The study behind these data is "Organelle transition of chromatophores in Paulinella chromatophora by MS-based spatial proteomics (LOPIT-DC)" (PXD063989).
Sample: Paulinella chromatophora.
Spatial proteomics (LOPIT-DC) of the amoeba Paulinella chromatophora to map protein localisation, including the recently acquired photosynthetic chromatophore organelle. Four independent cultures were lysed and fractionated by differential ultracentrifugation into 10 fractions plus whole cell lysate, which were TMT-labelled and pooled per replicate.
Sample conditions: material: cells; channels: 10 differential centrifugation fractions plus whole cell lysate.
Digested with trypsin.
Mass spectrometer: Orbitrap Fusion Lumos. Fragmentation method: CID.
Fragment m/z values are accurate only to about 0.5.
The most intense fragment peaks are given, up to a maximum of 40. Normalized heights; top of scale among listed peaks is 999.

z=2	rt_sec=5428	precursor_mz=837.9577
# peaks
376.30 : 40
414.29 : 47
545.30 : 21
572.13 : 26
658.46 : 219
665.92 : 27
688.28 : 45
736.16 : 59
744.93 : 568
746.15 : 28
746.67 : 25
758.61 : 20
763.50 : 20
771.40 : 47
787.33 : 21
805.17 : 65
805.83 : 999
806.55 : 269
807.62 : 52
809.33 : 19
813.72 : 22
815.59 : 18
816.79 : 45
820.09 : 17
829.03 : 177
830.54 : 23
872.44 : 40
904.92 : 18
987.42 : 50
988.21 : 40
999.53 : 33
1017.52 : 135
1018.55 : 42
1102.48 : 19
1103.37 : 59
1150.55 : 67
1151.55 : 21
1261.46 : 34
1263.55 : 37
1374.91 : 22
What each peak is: y6 = 658.46 | y7 +L = 771.40 | y8 +T = 872.44 | y9 +D = 987.42 | y10 +Y = 1150.55 | y11 +L = 1263.55 | y13(2+) +PQ = 744.93 | b6 = 688.28 | b9 +DTL = 1017.52 | b9-H2O = 999.53 | precursor-H2O(2+) = 829.03 | b9+i = 1018.55 | y10+i = 1151.55
Putative peptide: VSPQLYDTLPLSSVR [high]
Explained intensity: 42% | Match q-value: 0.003 | Residues the ladder does not order: V1-S2, P3-Q4, P10-R15